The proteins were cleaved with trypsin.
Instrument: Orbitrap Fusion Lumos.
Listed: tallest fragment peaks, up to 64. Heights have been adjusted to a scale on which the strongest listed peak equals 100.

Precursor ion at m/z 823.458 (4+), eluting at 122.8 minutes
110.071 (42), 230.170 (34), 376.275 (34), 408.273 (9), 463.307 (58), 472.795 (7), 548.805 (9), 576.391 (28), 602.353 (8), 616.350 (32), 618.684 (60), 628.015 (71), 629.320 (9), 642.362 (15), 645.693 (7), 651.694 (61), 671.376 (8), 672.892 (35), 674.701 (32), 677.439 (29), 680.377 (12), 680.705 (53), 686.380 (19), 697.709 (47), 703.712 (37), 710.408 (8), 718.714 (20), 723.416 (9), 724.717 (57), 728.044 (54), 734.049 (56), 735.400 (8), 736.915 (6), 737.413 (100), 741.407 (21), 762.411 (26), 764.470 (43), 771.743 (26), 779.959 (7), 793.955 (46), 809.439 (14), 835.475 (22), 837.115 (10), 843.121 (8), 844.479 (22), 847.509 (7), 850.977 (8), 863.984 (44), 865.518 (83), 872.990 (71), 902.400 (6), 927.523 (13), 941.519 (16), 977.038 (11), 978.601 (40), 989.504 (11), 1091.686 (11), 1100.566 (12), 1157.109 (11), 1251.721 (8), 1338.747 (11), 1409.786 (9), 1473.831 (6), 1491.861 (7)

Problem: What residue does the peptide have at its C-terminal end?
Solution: Lysine (K).

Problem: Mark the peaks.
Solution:
376.28,y1 +K(+229.16)
463.31,y2 +S
576.39,y3 +L
677.44,y4 +T
764.47,y5 +S
865.52,y6 +T
978.60,y7 +I
1091.69,y8 +I
1251.72,y9 +C(+57.02)
1338.75,y10 +S
1409.79,y11 +A
408.27,b3++ +(+229.16)-VK(+229.16)E
472.80,b4++ +E
616.35,b7++ +GTE
672.89,b8++ +L
1473.83,b9 +E
737.41,b9++
793.96,b10++ +L
844.48,b11++ +T
872.99,b12++ +G
941.52,b13++ +H
628.02,b13+++
977.04,b14++ +A
651.69,b14+++
680.71,b15+++ +S
1100.57,b16++ +C(+57.02)
734.05,b16+++
1157.11,b17++ +I
771.74,b17+++
809.44,b18+++ +I
843.12,b19+++ +T
847.51,y6-H2O
835.48,b11-H2O++
863.98,b12-H2O++
110.07,imm. H
230.17,tag ion

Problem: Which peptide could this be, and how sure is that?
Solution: (+229.16)-VK(+229.16)EEGTELELTGHASC(+57.02)IITSTLSK(+229.16)
Confidence: 0.99

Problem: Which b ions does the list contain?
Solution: b3, b4, b7, b8, b9, b10, b11, b12, b13, b14, b15, b16, b17, b18 and b19.